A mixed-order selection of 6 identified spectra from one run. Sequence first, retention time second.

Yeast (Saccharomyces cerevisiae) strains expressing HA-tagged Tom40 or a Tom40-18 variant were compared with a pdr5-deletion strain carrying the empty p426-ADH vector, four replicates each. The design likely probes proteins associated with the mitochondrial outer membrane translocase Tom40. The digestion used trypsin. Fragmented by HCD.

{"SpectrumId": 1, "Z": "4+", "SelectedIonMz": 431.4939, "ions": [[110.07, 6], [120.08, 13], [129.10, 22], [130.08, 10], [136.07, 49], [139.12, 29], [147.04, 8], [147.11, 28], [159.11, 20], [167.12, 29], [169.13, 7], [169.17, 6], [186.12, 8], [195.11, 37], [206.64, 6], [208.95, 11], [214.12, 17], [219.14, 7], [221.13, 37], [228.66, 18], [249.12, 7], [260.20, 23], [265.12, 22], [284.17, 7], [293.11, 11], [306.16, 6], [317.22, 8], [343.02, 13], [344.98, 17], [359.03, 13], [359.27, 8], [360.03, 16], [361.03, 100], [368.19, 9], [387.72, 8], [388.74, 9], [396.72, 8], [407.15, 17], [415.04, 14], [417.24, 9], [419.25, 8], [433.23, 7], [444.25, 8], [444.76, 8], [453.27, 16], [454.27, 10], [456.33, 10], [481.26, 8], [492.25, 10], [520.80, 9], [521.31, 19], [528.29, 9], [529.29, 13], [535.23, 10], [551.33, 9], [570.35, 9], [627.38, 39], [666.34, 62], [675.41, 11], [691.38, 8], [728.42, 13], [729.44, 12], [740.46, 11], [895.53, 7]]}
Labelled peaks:
y1	147.11
y2	260.20
y3	359.27
y4^2	228.66
y6	570.35
y7	627.38
y8	740.46
b2	293.11
b8^2	492.25
y1-H2O	129.10
y1-NH3	130.08
a2	265.12
Imm-H	110.07
Imm-Y	136.07
Rank 1: YESQHKPLLGGGPVIK (very strong)
tR = 66.0 min

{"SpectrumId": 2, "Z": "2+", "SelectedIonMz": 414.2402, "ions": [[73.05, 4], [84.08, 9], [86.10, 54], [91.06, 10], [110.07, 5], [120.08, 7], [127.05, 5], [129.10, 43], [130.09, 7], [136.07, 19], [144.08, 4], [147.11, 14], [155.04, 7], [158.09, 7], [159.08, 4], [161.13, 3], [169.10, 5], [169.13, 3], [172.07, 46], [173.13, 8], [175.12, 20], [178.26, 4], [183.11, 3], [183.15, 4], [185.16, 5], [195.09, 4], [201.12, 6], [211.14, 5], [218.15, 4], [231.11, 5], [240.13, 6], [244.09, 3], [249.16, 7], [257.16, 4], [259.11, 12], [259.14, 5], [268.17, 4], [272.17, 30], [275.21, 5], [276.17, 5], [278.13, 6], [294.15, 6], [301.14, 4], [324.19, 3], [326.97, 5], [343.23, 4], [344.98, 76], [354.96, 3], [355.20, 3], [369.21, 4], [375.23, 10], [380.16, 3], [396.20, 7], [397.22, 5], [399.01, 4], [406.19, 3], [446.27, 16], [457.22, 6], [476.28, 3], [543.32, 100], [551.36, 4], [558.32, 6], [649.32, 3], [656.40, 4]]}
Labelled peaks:
y1	175.12
y2	276.17
y3	375.23
y4	446.27
y5	543.32
y5^2	272.17
y6	656.40
b2	172.07
y1-NH3	158.09
y2-NH3	259.14
b2-NH3	155.04
a2	144.08
a3	257.16
int(PA)	169.10
int(VT-CO)	173.13
int(VT-H2O)	183.11
int(IP-CO)	183.15
int(VT)	201.12
int(IP)	211.14
int(PAV)	268.17
int(PAVT)	369.21
Imm-L/I	86.10
Rank 1: GNIPAVTR (very strong)
tR = 56.2 min

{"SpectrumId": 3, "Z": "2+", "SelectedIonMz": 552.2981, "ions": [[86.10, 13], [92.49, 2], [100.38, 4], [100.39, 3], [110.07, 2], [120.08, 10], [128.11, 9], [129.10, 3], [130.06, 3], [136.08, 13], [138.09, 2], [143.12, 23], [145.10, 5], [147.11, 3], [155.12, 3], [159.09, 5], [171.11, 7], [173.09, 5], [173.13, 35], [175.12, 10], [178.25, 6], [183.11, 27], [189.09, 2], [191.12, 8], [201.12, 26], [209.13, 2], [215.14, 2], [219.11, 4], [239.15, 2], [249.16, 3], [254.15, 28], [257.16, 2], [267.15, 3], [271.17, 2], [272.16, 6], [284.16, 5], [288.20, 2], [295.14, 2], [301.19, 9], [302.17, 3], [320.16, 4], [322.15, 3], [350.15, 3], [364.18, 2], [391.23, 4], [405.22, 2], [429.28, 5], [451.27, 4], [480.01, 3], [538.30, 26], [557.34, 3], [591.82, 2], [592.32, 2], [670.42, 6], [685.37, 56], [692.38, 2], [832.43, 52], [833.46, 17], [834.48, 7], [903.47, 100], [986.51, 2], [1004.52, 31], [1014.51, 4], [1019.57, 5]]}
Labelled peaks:
y1	175.12
y2	288.20
y3	451.27
y4	538.30
y5	685.37
y6	832.43
y7	903.47
y8	1004.52
b2	201.12
b3	272.16
y2-NH3	271.17
y8-H2O	986.51
b2-H2O	183.11
b3-H2O	254.15
a2	173.13
int(TA-CO)	145.10
int(TA)	173.09
int(AF-CO)	191.12
int(AF)	219.11
int(FF-CO)	267.15
int(FF)	295.14
int(TAF)	320.16
int(SYL)	364.18
Imm-L/I	86.10
Imm-F	120.08
Imm-Y	136.08
Rank 1: VTAFFSYLR (very strong)
tR = 100.3 min

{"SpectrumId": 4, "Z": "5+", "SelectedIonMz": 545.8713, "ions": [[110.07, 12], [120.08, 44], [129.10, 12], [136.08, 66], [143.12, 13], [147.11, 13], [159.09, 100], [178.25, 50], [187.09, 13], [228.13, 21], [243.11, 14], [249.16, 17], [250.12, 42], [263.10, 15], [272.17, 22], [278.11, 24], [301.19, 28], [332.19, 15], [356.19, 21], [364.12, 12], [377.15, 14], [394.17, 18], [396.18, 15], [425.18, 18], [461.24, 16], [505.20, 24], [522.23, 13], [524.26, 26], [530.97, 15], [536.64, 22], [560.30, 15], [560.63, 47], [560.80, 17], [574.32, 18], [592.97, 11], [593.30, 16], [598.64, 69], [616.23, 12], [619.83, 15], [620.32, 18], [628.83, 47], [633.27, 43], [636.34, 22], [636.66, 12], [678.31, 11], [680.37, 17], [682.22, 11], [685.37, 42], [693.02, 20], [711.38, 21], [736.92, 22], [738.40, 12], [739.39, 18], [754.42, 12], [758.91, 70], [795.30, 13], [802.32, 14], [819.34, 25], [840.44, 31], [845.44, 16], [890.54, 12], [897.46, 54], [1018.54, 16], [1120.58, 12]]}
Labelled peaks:
y1	147.11
y3	332.19
y4	461.24
y5	574.32
y6	711.38
y6^2	356.19
y9	1018.54
y10^2	560.30
y11^2	628.83
y12^2	685.37
y13^2	758.91
y14^2	840.44
y14^3	560.63
y15^2	897.46
y15^3	598.64
y16^3	636.34
b2	263.10
b3	377.15
b4	505.20
b5	633.27
b6	819.34
y1-H2O	129.10
y11-H2O^2	619.83
y11-NH3^2	620.32
b5-NH3	616.23
b6-NH3	802.32
int(IN)	228.13
int(NQ)	243.11
int(NY-CO)	250.12
int(NY)	278.11
int(NYF)	425.18
Imm-H	110.07
Imm-F	120.08
Imm-Y	136.08
Imm-W	159.09
y10^2 13C	560.80
Rank 1: FDNQQWINYFLHTGHLHIEGQK (very strong)
tR = 101.8 min

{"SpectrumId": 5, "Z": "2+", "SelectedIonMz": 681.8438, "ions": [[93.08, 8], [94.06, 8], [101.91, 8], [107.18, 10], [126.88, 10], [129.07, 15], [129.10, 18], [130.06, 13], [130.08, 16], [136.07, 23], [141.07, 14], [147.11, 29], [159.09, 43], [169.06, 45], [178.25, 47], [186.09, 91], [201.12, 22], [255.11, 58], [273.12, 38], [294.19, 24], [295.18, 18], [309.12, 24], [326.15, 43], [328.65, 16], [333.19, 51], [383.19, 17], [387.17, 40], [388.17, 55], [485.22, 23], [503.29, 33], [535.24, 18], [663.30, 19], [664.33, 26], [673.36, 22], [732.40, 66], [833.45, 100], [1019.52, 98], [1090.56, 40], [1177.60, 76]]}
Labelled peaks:
y1	147.11
y2	333.19
y4	503.29
y6	732.40
y7	833.45
y8	1019.52
y9	1090.56
y10	1177.60
b2	186.09
b3	273.12
y1-H2O	129.10
y1-NH3	130.08
b2-NH3	169.06
b3-H2O	255.11
b4-H2O	326.15
Imm-W	159.09
Rank 1: GQSAWTTQGIWK (very strong)
tR = 87.5 min

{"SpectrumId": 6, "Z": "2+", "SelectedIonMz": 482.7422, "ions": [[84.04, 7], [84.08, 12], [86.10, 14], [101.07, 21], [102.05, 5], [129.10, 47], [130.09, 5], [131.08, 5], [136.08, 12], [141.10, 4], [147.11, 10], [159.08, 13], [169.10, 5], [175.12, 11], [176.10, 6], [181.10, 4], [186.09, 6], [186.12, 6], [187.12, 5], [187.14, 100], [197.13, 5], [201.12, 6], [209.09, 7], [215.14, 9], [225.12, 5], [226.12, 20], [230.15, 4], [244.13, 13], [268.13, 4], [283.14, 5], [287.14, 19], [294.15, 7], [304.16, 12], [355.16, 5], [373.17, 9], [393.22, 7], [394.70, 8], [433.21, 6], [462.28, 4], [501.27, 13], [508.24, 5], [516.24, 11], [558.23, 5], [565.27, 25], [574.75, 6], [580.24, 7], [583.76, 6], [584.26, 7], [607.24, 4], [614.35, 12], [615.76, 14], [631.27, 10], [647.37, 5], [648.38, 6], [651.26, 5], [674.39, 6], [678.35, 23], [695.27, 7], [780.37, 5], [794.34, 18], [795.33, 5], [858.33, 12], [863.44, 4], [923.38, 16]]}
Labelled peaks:
y1	147.11
y2	294.15
y3	393.22
y4	508.24
y5	565.27
y5^2	283.14
y6	678.35
y8	863.44
b2	159.08
b3	287.14
y1-H2O	129.10
y1-NH3	130.09
y2-CH4SO	230.15
y5-CH4SO	501.27
y6-CH4SO	614.35
y7-H2O^2	394.70
a2	131.08
Imm-Q-NH3	84.04
Imm-K-NH3	84.08
Imm-L/I	86.10
Imm-Q	101.07
Rank 1: TGQLGDVM(+15.99)K (very strong)
tR = 50.3 min